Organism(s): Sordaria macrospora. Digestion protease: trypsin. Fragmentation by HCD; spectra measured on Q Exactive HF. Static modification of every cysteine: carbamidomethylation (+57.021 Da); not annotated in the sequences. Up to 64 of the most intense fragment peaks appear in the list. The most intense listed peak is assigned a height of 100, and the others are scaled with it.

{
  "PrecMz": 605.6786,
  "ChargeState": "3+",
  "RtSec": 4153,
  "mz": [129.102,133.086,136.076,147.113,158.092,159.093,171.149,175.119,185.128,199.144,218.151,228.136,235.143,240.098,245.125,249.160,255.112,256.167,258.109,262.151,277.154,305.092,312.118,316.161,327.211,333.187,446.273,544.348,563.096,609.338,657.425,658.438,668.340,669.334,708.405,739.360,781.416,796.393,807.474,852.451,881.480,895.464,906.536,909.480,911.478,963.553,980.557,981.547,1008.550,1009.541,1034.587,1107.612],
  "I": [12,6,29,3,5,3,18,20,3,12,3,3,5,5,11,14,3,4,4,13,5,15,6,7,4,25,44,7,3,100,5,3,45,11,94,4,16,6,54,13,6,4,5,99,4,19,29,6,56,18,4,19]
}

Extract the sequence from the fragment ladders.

Precursor m/z = 605.6786, charge = 3+, neutral mass = 1814.014 Da.

y series read C-terminus first; origin at water plus a proton (19.018):
y1 175.119: +156.101 = R
y2 262.151: +87.032 = S
y3 333.187: +71.036 = A
y4 446.273: +113.086 = L/I
y5 609.338: +163.065 = Y
y6 708.405: +99.067 = V
y7 807.474: +99.069 = V
y8 906.536: +99.062 = V
y9 963.553: +57.017 = G
y10 1034.587: +71.034 = A
What remains between the final y ion and the whole peptide (MH+)? 780.43 = an open gap

b ladder, starting at 1.007 for a proton, read from the N-terminus:
b? 327.211: +326.204 = an open gap
b? 668.340: +341.129 = an open gap
b? 781.416: +113.076 = L/I
b? 852.451: +71.035 = A
b? 909.480: +57.029 = G
b? 1008.550: +99.070 = V
b? 1107.612: +99.062 = V

Combined: {326.204}{341.129}LAGVVVYLASR. These steps give only the mass of each gap. Any L could be I.

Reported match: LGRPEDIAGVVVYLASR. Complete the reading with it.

326.204: LGR, 326.207 by calculation
341.129: PED, 341.122 by calculation
The peptide's calculated mass is 1814.005 Da.

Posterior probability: 99%
Ions assigned:
* 136.076 = imm Y
* 158.092 = y1-NH3
* 171.149 = internal VV-CO
* 175.119 = y1
* 185.128 = internal IA
* 199.144 = internal VV
* 228.136 = internal AGV
* 245.125 = y2-NH3
* 256.167 = internal GVV
* 262.151 = y2
* 277.154 = b5²⁺
* 316.161 = y3-NH3
* 327.211 = b3
* 333.187 = y3
* 446.273 = y4
* 609.338 = y5
* 668.340 = b6
* 708.405 = y6
* 781.416 = b7
* 807.474 = y7
* 852.451 = b8
* 881.480 = a9
* 906.536 = y8
* 909.480 = b9
* 963.553 = y9
* 980.557 = a10
* 1008.550 = b10
* 1034.587 = y10
* 1107.612 = b11